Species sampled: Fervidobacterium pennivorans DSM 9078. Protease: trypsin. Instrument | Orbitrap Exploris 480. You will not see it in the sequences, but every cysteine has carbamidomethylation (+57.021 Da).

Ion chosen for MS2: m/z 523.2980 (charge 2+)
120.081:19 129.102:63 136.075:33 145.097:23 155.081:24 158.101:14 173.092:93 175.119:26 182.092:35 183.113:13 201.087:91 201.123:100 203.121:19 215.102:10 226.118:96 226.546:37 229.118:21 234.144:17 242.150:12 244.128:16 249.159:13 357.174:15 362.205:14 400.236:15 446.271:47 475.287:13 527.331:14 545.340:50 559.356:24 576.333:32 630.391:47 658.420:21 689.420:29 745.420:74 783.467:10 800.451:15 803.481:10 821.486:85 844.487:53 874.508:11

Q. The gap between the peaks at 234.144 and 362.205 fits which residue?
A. Peak-to-peak difference 128.061; matches glutamine (Q), residue mass 128.059.

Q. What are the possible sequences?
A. DLQITLQSK
Confidence in the match: 0.99

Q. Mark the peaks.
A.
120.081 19 n/a
129.102 63 y1-H2O
136.075 33 n/a
145.097 23 n/a
155.081 24 n/a
158.101 14 n/a
173.092 93 n/a
175.119 26 n/a
182.092 35 n/a
183.113 13 n/a
201.087 91 n/a
201.123 100 a2
203.121 19 n/a
215.102 10 n/a
226.118 96 n/a
226.546 37 n/a
229.118 21 b2
234.144 17 y2
242.150 12 n/a
244.128 16 n/a
249.159 13 n/a
357.174 15 b3
362.205 14 y3
400.236 15 y7-H2O++
446.271 47 n/a
475.287 13 y4
527.331 14 n/a
545.340 50 n/a
559.356 24 n/a
576.333 32 y5
630.391 47 n/a
658.420 21 n/a
689.420 29 y6
745.420 74 n/a
783.467 10 n/a
800.451 15 y7-NH3
803.481 10 n/a
821.486 85 n/a
844.487 53 n/a
874.508 11 n/a
Further peaks fit a co-eluting peptide: AEVDALTGLR/2 at m/z 522.79, with y1 175.119, b2 201.087, y4 446.271, y5 559.356, y6 630.391, y7 745.420, y8 844.487